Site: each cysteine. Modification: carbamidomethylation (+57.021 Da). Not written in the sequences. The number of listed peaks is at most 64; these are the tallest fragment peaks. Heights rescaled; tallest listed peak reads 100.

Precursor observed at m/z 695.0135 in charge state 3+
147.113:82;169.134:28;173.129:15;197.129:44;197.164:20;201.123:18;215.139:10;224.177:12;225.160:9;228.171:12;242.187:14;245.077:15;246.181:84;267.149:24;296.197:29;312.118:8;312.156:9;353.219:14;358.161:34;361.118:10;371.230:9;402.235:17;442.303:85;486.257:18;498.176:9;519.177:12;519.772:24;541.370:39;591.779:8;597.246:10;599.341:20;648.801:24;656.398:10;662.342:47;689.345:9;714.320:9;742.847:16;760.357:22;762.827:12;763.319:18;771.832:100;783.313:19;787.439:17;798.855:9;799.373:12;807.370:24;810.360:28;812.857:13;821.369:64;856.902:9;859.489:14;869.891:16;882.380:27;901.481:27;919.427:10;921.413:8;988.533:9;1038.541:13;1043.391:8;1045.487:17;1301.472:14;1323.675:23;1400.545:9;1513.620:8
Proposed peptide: no confident match
Observed mass: 2082.019 Da

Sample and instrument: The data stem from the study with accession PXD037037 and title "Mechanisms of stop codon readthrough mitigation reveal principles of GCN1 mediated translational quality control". The study's record names Caenorhabditis elegans and Homo sapiens. The proteins underwent trypsin digestion. Tandem mass spectra were obtained on Q Exactive HF by means of HCD fragmentation.